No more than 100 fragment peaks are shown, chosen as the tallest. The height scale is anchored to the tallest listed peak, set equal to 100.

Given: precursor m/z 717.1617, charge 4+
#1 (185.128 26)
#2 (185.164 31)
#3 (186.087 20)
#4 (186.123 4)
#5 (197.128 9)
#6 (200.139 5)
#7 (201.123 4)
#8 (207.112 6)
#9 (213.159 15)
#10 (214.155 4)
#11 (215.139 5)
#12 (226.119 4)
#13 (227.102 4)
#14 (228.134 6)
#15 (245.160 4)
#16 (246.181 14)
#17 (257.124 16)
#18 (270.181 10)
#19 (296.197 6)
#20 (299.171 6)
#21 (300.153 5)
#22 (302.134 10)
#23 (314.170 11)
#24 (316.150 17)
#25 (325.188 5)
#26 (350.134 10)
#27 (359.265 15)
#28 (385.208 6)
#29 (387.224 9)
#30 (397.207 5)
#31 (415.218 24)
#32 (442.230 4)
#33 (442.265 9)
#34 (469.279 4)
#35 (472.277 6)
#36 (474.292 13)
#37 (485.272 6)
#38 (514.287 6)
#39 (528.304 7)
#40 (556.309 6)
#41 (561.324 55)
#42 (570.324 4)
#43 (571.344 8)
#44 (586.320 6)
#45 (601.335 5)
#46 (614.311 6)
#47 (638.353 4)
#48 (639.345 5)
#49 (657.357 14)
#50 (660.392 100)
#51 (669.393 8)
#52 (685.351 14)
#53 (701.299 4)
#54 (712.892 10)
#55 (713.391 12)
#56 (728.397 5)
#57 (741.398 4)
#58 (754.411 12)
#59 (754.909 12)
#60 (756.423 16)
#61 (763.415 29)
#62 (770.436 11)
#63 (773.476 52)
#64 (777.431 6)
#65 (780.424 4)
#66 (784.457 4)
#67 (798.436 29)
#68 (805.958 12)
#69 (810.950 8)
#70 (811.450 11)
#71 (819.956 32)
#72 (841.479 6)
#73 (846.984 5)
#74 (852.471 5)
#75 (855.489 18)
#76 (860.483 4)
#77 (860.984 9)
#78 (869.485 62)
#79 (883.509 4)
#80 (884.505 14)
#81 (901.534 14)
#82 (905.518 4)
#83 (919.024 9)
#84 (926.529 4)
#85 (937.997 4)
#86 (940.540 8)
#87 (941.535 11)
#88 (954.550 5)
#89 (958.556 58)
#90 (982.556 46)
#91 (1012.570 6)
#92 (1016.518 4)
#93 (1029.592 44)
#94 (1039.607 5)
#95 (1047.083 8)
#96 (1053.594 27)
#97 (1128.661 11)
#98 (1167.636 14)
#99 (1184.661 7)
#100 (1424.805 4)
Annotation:
246.18 y2
359.27 y3
474.29 y4
561.32 y5
660.39 y6
773.48 y7
901.53 y8
958.56 y9
1029.59 y10
1128.66 y11
185.13 b2
314.17 b3
385.21 b4
442.23 b5
570.32 b6
685.35 b7
798.44 b8
982.56 b10
1053.59 b11
1167.64 b12
712.89 b14++
763.42 b15++
819.96 b16++
919.02 b18++
954.55 b19++
1047.08 b21++
884.51 y8-NH3
442.27 y8-H2O++
940.54 y9-H2O
941.54 y9-NH3
1012.57 y10-NH3
780.42 b8-H2O
754.41 b15-H2O++
810.95 b16-H2O++
811.45 b16-NH3++
860.48 b17-H2O++
860.98 b17-NH3++
657.36 a7
770.44 a8
185.16 internal-LV-CO
186.09 internal-AN
186.12 internal-GK
197.13 internal-TL-H2O
213.16 internal-LV
215.14 internal-TL
228.13 internal-VAG
257.12 internal-AGQ
270.18 internal-VVA
299.17 internal-LAN
300.15 internal-DIA
302.13 internal-VSD
316.15 internal-SDL
415.22 internal-LVSD
472.28 internal-KETL
713.39 b14++ 13C
754.91 b15-H2O++ 13C
Match: AIEAGKDIALANKETLVVAGQLVSDLVK
Probability correct: 99%
Mass error: -1.6 ppm
Explained intensity: 75%
Cleavages seen: 23 of 27
Protein's organism: Chlorobaculum tepidum
Precursor neutral mass: 2864.618 Da
Order not fixed by the main ion series: A1-I2, A9-L10, K13-E14, V27-K28

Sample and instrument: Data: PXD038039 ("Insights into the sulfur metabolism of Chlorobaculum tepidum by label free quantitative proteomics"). Species: Chlorobaculum tepidum TLS. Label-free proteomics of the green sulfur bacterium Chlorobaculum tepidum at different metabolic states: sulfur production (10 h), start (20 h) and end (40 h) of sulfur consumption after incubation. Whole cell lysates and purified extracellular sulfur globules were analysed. Recorded for this sample: material: whole cell lysate; time: 20 hours post incubation. The proteins underwent trypsin digestion. Method used for fragmentation: HCD.